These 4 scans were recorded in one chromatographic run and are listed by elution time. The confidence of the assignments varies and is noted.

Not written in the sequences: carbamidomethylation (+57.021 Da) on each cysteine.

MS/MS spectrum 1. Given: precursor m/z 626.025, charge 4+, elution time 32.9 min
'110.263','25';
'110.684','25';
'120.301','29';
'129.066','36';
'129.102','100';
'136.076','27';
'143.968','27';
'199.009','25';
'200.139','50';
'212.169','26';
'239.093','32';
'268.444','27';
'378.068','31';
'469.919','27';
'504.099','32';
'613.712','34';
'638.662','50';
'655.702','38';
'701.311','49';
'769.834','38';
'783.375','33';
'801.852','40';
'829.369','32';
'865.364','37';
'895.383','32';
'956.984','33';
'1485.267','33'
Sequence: KEEEGQAGAAEM(ox)REQFYHSCK (0.60)
Fragment ions: 129.102 -> y1-H2O, 136.076 -> imm. Y, 701.311 -> b6, 829.369 -> b8, 865.364 -> y14^2+, 895.383 -> b16-H2O^2+

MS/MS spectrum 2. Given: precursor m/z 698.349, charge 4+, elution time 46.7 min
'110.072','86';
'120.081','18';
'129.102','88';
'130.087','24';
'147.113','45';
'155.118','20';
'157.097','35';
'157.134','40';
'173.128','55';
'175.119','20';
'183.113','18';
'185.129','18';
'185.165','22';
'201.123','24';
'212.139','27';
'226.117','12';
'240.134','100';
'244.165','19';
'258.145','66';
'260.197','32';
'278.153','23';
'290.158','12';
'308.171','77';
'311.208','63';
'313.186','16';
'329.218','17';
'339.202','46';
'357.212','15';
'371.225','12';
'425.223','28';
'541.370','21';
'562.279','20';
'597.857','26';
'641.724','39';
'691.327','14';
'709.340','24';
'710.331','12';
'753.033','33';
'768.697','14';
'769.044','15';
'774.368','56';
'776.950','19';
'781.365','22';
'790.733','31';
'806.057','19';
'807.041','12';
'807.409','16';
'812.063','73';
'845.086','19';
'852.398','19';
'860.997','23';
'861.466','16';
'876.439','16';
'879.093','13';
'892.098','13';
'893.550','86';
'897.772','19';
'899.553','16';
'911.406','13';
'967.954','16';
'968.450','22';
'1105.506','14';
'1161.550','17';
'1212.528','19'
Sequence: VGTVIGSNKLEQM(ox)PSKEDAVEHFMK (0.99)
Fragment ions: 110.072 -> imm. H, 120.081 -> imm. F, 129.102 -> a2, 130.087 -> y1-NH3, 147.113 -> y1, 157.097 -> b2, 173.128 -> internal TV-CO, 183.113 -> internal TV-H2O, 201.123 -> internal TV, 240.134 -> b3-H2O, 258.145 -> b3, 278.153 -> y2, 313.186 -> internal PSK, 329.218 -> a4, 339.202 -> b4-H2O, 357.212 -> b4, 425.223 -> y3, 562.279 -> y4, 691.327 -> y5, 709.340 -> y12^2+, 774.368 -> y20^3+, 812.063 -> y21^3+, 845.086 -> y22^3+, 897.772 -> y24^3+, 911.406 -> y15^2+, 967.954 -> y16^2+, 968.450 -> y16^2+ iso1, 1105.506 -> y9

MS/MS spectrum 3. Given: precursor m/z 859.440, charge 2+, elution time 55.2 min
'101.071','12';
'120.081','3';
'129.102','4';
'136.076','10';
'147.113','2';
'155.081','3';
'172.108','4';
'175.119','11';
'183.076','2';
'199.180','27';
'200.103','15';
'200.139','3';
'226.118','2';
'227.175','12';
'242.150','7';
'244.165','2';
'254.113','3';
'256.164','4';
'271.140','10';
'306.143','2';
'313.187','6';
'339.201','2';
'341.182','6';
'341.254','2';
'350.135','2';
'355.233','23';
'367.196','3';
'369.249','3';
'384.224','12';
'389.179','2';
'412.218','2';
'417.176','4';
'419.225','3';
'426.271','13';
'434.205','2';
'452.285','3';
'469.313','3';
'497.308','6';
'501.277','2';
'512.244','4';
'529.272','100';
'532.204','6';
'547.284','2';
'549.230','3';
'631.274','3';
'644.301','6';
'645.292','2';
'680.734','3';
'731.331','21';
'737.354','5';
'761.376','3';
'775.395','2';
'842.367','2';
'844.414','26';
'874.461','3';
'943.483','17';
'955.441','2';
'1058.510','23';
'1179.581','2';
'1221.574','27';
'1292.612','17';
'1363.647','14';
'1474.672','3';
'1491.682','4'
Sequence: LIQAAYDVLSDPQER (0.99)
Fragment ions: 101.071 -> imm. Q, 136.076 -> imm. Y, 172.108 -> internal QA-CO, 175.119 -> y1, 199.180 -> a2, 200.103 -> internal QA, 226.118 -> internal PQ, 227.175 -> b2, 242.150 -> internal IQ, 271.140 -> internal QAA, 306.143 -> internal AAY, 313.187 -> internal IQA, 350.135 -> internal AYD, 355.233 -> b3, 384.224 -> internal IQAA, 426.271 -> b4, 434.205 -> internal QAAY, 469.313 -> a5, 497.308 -> b5, 512.244 -> y4-NH3, 529.272 -> y4, 644.301 -> y5, 731.331 -> y6, 737.354 -> y13-H2O^2+, 775.395 -> b7, 844.414 -> y7, 874.461 -> b8, 943.483 -> y8, 1058.510 -> y9, 1221.574 -> y10, 1292.612 -> y11, 1363.647 -> y12, 1474.672 -> y13-NH3

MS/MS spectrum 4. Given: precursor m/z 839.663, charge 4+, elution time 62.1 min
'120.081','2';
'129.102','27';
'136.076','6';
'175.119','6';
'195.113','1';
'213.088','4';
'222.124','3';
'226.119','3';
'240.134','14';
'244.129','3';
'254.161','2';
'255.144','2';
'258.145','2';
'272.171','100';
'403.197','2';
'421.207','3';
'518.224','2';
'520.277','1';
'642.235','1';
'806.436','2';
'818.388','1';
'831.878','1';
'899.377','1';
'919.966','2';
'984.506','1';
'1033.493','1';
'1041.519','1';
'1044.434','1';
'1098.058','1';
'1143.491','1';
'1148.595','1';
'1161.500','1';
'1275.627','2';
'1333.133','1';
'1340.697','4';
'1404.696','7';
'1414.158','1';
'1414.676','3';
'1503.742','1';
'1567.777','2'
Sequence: EKYDTDFYVLDKYPLAVRPFYTM(ox)PDPR (0.90)
Fragment ions: 120.081 -> imm. F, 136.076 -> imm. Y, 175.119 -> y1, 213.088 -> internal PD, 240.134 -> b2-H2O, 244.129 -> internal DK, 254.161 -> y2-H2O, 255.144 -> y2-NH3, 258.145 -> b2, 272.171 -> y2, 403.197 -> b3-H2O, 421.207 -> b3, 518.224 -> b4-H2O, 520.277 -> internal LDKY, 831.878 -> b13-H2O^2+, 899.377 -> b7, 919.966 -> y15^2+, 1033.493 -> y25^3+, 1041.519 -> y17^2+, 1044.434 -> b8-H2O, 1098.058 -> y18^2+, 1143.491 -> b9-H2O, 1148.595 -> b19-H2O^2+, 1161.500 -> b9

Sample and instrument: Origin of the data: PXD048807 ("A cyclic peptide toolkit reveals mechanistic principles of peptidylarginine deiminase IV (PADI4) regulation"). The sample was sourced from Mus musculus. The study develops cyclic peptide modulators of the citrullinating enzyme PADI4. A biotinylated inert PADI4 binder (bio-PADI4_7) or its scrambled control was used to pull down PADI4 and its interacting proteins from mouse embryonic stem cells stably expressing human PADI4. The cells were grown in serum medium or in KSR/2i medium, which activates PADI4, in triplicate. Conditions of this sample: strain: E14 mouse embryonic stem cells; material: cell lysate; genotype: stable expression of human PADI4; extract: cyclic peptide pull-down. Protein digestion was performed with trypsin. Acquisition: HCD on Q Exactive.